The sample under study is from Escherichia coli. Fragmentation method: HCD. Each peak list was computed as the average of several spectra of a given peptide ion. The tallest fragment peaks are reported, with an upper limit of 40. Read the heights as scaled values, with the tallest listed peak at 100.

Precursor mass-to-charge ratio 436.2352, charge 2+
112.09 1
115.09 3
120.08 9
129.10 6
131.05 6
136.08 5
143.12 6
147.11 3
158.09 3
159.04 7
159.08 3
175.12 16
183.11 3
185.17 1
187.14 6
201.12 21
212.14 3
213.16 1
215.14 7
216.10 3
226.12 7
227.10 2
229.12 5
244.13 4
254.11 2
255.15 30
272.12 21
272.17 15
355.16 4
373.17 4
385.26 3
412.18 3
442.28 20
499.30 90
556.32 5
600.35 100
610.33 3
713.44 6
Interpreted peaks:
175.12  y1
272.17  y2
385.26  y3
442.28  y4
499.30  y5
600.35  y6
713.44  y7
159.04  b1
272.12  b2
373.17  b3
158.09  y1-NH3
255.15  y2-NH3
254.11  b2-H2O
355.16  b3-H2O
412.18  b4-H2O
131.05  a1
244.13  a2
159.08  int(TG)
187.14  int(IT-CO)
215.14  int(IT)
216.10  int(TGG)
112.09  imm(R-NH3)
Sequences that fit:
* (carb)-DITGGLPR [0.99]
Modifications: carbamylation on the N-terminus
Protein match: DNA-directed RNA polymerase subunit beta' (rpoC, P0A8T7)
Position in protein: 1133-1140
Order not shown by the fragments: none